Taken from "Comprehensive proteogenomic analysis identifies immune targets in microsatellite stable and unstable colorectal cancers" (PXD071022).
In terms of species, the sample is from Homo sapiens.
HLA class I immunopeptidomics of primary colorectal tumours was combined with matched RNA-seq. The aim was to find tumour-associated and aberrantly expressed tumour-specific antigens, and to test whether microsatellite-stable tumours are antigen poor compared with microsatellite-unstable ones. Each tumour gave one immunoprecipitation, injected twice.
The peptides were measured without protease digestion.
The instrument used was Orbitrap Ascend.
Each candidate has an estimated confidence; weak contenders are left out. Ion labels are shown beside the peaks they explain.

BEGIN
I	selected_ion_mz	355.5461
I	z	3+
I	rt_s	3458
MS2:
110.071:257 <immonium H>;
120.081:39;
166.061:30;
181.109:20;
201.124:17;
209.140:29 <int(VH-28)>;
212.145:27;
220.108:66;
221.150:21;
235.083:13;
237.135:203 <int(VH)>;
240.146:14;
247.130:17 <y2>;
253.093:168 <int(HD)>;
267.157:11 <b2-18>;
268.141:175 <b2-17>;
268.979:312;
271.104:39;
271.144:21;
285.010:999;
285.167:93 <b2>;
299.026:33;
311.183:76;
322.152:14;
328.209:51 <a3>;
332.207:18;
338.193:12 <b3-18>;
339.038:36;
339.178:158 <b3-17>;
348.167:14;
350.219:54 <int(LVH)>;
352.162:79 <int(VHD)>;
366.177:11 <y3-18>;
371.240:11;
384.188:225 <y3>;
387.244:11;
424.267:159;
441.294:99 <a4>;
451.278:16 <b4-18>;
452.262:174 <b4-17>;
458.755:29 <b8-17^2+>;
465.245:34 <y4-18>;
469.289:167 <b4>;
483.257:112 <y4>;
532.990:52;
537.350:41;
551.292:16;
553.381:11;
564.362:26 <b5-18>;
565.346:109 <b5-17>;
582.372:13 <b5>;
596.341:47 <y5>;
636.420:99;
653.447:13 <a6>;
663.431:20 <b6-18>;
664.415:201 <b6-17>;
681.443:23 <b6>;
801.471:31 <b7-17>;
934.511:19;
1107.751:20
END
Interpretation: QRALLVHDL 99%
Elemental formula: C47H81N15O13; Calculated monoisotopic mass: 1063.6138 Da; Bond coverage: 5 of 8; Protein match: Golgi-specific brefeldin A-resistance guanine nucleotide exchange factor 1 (GBF1, Q92538); Position in protein: 1570-1578; Species: Homo sapiens; Observed mass: 1063.616 Da; Order taken from the database: Q1-R2, A3-L4, D8-L9